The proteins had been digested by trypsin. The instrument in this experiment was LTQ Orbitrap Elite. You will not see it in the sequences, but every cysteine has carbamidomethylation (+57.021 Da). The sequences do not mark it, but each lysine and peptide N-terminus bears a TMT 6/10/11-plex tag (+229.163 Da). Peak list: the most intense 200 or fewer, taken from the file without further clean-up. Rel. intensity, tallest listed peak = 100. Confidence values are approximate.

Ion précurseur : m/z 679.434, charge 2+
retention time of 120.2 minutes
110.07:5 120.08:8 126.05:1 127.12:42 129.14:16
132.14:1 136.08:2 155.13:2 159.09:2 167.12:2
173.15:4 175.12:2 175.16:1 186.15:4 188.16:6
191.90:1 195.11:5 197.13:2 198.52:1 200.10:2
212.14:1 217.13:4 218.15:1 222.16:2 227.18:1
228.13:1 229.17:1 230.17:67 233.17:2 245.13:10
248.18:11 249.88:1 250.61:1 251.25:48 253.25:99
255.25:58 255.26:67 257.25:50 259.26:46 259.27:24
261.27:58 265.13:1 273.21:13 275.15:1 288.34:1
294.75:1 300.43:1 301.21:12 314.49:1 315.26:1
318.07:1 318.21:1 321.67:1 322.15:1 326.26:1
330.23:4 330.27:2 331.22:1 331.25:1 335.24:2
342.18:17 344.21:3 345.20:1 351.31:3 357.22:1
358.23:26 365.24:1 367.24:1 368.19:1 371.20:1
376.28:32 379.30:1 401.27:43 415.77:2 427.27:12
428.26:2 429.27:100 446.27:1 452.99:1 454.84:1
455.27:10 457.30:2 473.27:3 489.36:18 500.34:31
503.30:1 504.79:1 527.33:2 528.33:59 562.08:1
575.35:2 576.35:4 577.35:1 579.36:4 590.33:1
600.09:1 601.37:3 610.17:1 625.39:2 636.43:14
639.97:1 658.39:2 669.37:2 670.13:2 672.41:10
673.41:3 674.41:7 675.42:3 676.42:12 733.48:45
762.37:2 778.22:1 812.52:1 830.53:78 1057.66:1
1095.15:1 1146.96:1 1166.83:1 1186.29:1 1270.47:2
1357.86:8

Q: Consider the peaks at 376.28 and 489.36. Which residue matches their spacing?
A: A residue mass of 113.08, that of leucine or isoleucine (L/I), matches the observed gap of 113.08.

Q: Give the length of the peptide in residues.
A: A total of 9 residues.

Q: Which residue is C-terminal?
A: Lysine, i.e. K.

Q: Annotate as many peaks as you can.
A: 376.28 y1, 489.36 y2, 636.43 y3, 733.48 y4, 367.24 y4++, 830.53 y5, 415.77 y5++, 1057.66 y8, 301.21 b1, 358.23 b2, 429.27 b3, 528.33 b4, 625.39 b5, 273.21 a1, 330.23 a2, 401.27 a3, 500.34 a4, 1357.86 prec, 228.13 internal GAV, 342.18 internal PPF, 455.27 internal PPFI, 120.08 imm. F, 230.17 intact tag, 127.12 reporter, 129.14 reporter

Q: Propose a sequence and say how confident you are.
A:
- AGAVPPFIK (prob. 99%)

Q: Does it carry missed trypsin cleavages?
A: It has none.